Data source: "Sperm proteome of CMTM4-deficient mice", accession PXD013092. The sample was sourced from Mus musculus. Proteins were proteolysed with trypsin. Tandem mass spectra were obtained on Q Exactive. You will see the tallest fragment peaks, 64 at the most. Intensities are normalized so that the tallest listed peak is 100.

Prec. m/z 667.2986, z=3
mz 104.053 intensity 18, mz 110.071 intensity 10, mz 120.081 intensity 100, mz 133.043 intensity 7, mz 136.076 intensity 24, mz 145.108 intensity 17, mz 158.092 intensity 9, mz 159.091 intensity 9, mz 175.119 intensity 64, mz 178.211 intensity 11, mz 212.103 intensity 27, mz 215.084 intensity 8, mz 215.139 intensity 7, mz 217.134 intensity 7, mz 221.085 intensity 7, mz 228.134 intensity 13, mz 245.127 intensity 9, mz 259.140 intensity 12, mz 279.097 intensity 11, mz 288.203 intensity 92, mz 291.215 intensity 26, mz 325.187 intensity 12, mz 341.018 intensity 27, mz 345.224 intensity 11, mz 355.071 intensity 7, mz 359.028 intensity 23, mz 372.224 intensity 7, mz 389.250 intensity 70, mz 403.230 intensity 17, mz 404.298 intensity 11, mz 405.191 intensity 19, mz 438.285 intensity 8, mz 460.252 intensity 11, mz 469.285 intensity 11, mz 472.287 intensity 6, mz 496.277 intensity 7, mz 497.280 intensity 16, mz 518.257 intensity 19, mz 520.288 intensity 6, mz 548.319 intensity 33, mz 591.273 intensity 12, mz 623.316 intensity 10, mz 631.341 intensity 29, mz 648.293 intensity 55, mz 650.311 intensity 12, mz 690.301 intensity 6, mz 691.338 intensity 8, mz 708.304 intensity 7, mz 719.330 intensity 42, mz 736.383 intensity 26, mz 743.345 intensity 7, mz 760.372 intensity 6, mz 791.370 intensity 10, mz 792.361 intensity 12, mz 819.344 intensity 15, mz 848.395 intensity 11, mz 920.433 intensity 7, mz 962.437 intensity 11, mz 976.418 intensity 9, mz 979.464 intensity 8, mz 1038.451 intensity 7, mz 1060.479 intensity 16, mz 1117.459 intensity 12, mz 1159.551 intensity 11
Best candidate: [+144.1021]-MEWGAFGDNGC[+57.0215]LDDLR, probability 0.50 or [+144.1021]-MEWGAFGDNGC[+57.0215]LDDIR, probability 0.50
Leucine and isoleucine cannot be told apart here.
Observed mass: 1998.874 Da
Ions assigned, taking the likeliest candidate: 175.12 = y(1), 288.20 = y(2), 403.23 = y(3), 518.26 = y(4), 631.34 = y(5), 791.37 = y(6), 848.40 = y(7), 962.44 = y(8), 405.19 = b(2), 591.27 = b(3), 648.29 = b(4), 719.33 = b(5), 1038.45 = b(8), 158.09 = y(1)-NH3, 1117.46 = y(10)-NH3, 691.34 = a(5), 104.05 = imm M, 120.08 = imm F, 133.04 = imm C(cam), 159.09 = imm W, 145.11 = cleaved tag